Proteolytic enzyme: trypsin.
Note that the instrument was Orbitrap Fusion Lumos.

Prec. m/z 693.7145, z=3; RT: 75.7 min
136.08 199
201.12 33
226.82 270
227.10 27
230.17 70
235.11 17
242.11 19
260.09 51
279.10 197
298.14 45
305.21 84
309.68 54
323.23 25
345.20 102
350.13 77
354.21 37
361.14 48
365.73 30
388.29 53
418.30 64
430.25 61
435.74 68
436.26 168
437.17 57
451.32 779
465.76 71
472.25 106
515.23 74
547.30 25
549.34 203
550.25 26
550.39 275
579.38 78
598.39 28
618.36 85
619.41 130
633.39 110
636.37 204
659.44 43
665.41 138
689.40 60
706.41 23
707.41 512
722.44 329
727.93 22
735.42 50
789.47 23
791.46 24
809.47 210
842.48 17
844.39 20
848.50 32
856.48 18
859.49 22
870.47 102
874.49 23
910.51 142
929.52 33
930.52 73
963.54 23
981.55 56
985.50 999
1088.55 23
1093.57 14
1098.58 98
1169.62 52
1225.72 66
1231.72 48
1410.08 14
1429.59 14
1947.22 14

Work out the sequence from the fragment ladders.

A neutral mass of 2078.122 Da follows from the precursor at m/z 693.7145 with charge 3+.

The y ladder begins at 19.018 (water plus a proton) and is read from the C-terminus:
y1 451.32: +432.30 = K(+304.21)
y2 550.39: +99.07 = V
y3 665.41: +115.02 = D
y4 722.44: +57.03 = G
y5 809.47: +87.03 = S
y6 910.51: +101.04 = T
y7 981.55: +71.04 = A
The gap from the last y ion to the whole peptide (MH+) is 1097.58, which corresponds to unidentified residues

Stepping through the b ions from the N-terminus, beginning from a proton (1.007):
b1 436.26: +435.25 = M with the terminal +304.21
b2 549.34: +113.08 = L/I
b3 636.37: +87.03 = S
b4 707.41: +71.04 = A
b5 870.47: +163.06 = Y
b6 985.50: +115.03 = D
b7 1098.58: +113.08 = L/I
b8 1169.62: +71.04 = A

The peptide matched here is [TMTpro]-MISAYDIATSGDVK[TMTpro]; its mass is calculated as 2078.121 Da. The mass differences alone cannot distinguish L from I.

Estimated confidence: 0.99
Marked peaks:
* 136.08 = imm Y
* 201.12 = int(IS)
* 235.11 = int(AY)
* 260.09 = int(SGD)
* 279.10 = int(YD)
* 305.21 = tag ion
* 350.13 = int(AYD)
* 361.14 = int(TSGD)
* 436.26 = b1
* 437.17 = int(SAYD)
* 451.32 = y1
* 549.34 = b2
* 550.39 = y2
* 618.36 = b3-H2O
* 636.37 = b3
* 665.41 = y3
* 689.40 = b4-H2O
* 707.41 = b4
* 722.44 = y4
* 791.46 = y5-H2O
* 809.47 = y5
* 870.47 = b5
* 910.51 = y6
* 963.54 = y7-H2O
* 981.55 = y7
* 985.50 = b6
* 1098.58 = b7
* 1169.62 = b8